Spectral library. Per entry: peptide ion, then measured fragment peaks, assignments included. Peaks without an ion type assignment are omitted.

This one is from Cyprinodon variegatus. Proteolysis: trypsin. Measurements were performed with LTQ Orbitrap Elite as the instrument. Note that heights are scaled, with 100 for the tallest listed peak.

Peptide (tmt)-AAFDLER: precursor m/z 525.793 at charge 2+
102.054 5 imm. E
112.087 4 imm. R-NH3
120.081 7 imm. F
158.092 7 y1-NH3
175.119 48 y1
230.170 100 cleaved tag
273.212 6 a1
287.135 9 y2-NH3
301.208 11 b1
304.162 5 y2
334.140 13 AFD internal
344.249 4 a2
372.244 15 b2
400.220 4 y3-NH3
417.246 32 y3
491.317 2 a3
515.246 3 y4-NH3
519.313 13 b3
532.274 3 y4
634.339 74 b4
679.343 3 y5
747.424 4 b5
750.378 7 y6
1050.578 23 prec
How sure: 99%

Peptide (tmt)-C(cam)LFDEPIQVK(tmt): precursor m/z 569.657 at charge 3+
101.070 4 imm. Q
102.055 10 imm. E
120.081 13 imm. F
183.149 18 PI-CO internal
211.144 4 PI internal
230.170 25 cleaved tag
245.077 7 DE internal
263.103 4 FD internal
339.202 3 PIQ internal
362.206 7 a1
376.276 46 y1
390.201 33 b1
475.292 10 a2
475.344 37 y2
503.284 37 b2
585.393 13 y3-H2O
586.376 20 y3-NH3
603.403 43 y3
622.358 5 a3
650.353 19 b3
716.487 8 y4
765.380 100 b4
813.538 2 y5
866.427 24 a5
876.409 2 b5-H2O
894.422 54 b5
991.472 2 b6
1076.567 2 a7
1104.559 2 b7
How sure: 99%

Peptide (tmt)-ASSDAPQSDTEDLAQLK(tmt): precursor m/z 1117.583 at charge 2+
230.171 67 cleaved tag
273.212 14 a1
301.208 14 b1
360.246 7 a2
376.276 20 y1
388.240 8 b2
428.179 5 PQSD internal
475.273 5 b3
489.361 18 y2
590.299 100 b4
617.420 9 y3
633.342 7 a5
661.336 33 b5
688.452 13 y4
758.389 7 b6
801.538 13 y5
858.450 5 a7
886.455 4 b7
916.562 7 y6
1088.502 5 b9
1433.621 13 b12
1459.745 5 y11-NH3
1555.828 6 y12-H2O
1745.817 6 b15
How sure: 99%

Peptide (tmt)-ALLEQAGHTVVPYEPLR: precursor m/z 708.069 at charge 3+
110.071 100 imm. H
158.093 7 y1-NH3
175.119 53 y1
230.170 52 cleaved tag
301.208 7 b1
368.230 15 y3-NH3
385.256 22 y3
414.289 10 b2
527.375 20 b3
656.419 31 b4
774.417 31 y6
784.478 18 b5
855.512 9 b6
873.486 25 y7
912.534 39 b7
972.546 12 y8
1021.598 23 a8
1049.590 11 b8
1073.593 20 y9
1132.630 18 b9-H2O
How sure: 95%
Lower-ranked matches: (tmt)-ALLEQAGHTVVPYELPR (prob. 5%)

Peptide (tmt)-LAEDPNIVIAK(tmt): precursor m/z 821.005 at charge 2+
230.170 100 cleaved tag
315.259 24 a1
316.114 3 AED internal
325.187 24 PNI internal
327.130 6 DPN internal
343.254 38 b1
376.276 28 y1
386.296 7 a2
414.291 25 b2
424.256 12 PNIV internal
440.214 5 DPNI internal
447.312 34 y2
515.338 9 a3
543.333 18 b3
560.397 27 y3
640.346 4 b4-H2O
658.361 97 b4
659.466 21 y4
755.413 4 b5
772.549 6 y5
841.462 8 a6
851.443 2 b6-H2O
869.456 40 b6
886.586 4 y6
954.546 10 a7
982.539 15 b7
983.641 28 y7
1081.608 14 b8
1194.687 3 b9
1641.004 14 prec
How sure: 99%